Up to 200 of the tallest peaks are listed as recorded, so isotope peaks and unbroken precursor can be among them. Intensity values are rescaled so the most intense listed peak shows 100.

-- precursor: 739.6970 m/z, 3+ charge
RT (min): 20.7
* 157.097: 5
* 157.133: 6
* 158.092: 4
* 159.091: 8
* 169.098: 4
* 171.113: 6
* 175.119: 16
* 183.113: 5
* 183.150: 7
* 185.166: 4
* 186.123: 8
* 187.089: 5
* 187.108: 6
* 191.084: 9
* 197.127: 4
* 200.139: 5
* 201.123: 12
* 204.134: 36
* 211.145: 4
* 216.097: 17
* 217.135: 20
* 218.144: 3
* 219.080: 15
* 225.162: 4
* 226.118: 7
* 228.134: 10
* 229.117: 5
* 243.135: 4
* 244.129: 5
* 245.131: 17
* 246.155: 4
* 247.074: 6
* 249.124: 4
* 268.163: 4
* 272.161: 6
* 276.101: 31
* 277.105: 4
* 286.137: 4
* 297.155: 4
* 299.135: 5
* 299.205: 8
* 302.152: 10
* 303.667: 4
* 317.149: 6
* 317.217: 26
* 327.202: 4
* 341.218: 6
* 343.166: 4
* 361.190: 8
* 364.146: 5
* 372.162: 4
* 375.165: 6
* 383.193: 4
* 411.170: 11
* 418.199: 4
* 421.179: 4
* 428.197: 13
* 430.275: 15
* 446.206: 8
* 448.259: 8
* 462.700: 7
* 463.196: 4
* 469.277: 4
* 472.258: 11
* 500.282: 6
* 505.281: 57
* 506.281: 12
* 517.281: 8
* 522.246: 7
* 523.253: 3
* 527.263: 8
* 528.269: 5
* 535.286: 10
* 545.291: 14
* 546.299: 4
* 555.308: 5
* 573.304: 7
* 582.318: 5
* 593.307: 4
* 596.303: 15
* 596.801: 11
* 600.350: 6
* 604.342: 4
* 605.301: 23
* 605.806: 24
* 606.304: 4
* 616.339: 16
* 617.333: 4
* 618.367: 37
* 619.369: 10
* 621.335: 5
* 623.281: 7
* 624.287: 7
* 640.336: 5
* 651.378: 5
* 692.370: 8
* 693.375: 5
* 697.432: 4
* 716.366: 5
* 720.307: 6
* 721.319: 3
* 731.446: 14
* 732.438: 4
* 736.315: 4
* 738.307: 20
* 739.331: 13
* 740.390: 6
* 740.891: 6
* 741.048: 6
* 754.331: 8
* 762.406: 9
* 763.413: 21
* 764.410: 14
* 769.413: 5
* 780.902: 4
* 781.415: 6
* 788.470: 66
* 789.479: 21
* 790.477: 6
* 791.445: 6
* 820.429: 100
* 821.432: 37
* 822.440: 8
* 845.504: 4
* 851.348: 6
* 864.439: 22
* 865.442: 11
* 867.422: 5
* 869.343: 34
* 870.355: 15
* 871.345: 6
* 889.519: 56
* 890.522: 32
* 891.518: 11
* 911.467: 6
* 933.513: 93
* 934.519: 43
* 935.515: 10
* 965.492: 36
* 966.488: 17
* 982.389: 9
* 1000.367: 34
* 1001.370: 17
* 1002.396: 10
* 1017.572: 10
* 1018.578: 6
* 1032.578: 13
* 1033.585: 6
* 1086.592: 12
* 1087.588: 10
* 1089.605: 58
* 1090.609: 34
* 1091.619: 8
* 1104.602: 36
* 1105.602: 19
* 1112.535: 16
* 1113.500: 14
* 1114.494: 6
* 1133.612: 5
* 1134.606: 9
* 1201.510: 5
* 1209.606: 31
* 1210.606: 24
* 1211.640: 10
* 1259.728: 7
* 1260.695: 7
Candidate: MDKFTDMMLSQTGLLGMIGK [secure, 99%]
Modified residues: none; Formula: C95H161N23O29S4; Bond coverage: 15 of 19; Precursor neutral mass: 2216.069 Da; Order not shown by the fragments: M1-D2, D6-M7, M8-L9, G19-K20
Annotated peaks:
y2-H2O 186.123
y2-NH3 187.108
y2 204.134
a2 219.080
b2 247.074
TGL internal 272.161
y3-H2O 299.205
LGM internal 302.152
y3 317.217
GLLG internal 341.218
b3 375.165
y4 448.259
y10-H2O 2+ 500.282
y5 505.281
y5 13C 506.281
b4 522.246
b4 13C 523.253
y12-H2O 2+ 600.350
y6 618.367
y6 13C 619.369
b5 623.281
b6-H2O 720.307
y7 731.446
y8 788.470
y8 13C 789.479
y8 13C2 790.477
b7-H2O 851.348
b7 869.343
y9 889.519
y9 13C 890.522
y9 13C2 891.518
b8-H2O 982.389
y10 1017.572
y10 13C 1018.578
y11-H2O 1086.592
y11-H2O 13C 1087.588
y11 1104.602
y11 13C 1105.602
b9 1113.500
b9 13C 1114.494

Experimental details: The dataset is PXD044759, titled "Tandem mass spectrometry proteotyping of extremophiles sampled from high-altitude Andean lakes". Cells grown in liquid culture; proteins loaded on SP3 beads, reduced, alkylated and trypsin-digested; peptides analysed by shotgun LC-MS/MS on a Q Exactive HF. Enzyme used for proteolysis: trypsin. The data come from Q Exactive HF.